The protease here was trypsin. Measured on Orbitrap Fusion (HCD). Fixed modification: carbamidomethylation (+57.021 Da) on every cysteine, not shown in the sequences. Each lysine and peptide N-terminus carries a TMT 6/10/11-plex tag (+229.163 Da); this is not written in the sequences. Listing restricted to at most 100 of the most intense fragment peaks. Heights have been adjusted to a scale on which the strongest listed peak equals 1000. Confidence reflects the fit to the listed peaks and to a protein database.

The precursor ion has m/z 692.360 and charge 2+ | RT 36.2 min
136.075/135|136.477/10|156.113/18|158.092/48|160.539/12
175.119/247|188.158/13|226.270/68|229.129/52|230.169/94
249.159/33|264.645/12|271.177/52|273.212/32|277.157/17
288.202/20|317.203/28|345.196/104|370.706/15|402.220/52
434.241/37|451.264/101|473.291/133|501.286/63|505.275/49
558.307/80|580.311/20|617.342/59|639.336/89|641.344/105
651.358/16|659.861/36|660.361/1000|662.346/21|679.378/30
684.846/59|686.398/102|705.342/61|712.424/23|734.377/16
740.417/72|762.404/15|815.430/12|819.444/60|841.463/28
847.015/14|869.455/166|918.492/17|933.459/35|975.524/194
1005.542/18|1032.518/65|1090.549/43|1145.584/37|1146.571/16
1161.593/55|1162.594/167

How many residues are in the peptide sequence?
Peptide length = 10 residues.

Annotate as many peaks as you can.
| m/z | ion |
|---|---|
| 136.075 | immonium Y |
| 158.092 | y1-NH3 |
| 175.119 | y1 |
| 230.169 | cleaved tag |
| 271.177 | y2-NH3 |
| 288.202 | y2 |
| 317.203 | a1 |
| 345.196 | b1 |
| 402.220 | b2 |
| 434.241 | y3-NH3 |
| 451.264 | y3 |
| 473.291 | a3 |
| 501.286 | b3 |
| 558.307 | b4 |
| 580.311 | y4 |
| 641.344 | b5-CH4SO |
| 660.361 | precursor-CH4SO++ |
| 662.346 | y5-NH3 |
| 679.378 | y5 |
| 705.342 | b5 |
| 740.417 | b6-CH4SO |
| 869.455 | b7-CH4SO |
| 933.459 | b7 |
| 975.524 | y9-CH4SO |
| 1032.518 | b8-CH4SO |

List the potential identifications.
* DGVGM[Oxidation]VEYLR (prob. 99%)

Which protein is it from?
Serine/arginine-rich splicing factor 9 (SRSF9, Q13242), residues 145 to 154.

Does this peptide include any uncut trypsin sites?
It has none.

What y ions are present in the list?
y1, y2, y3, y4 and y5.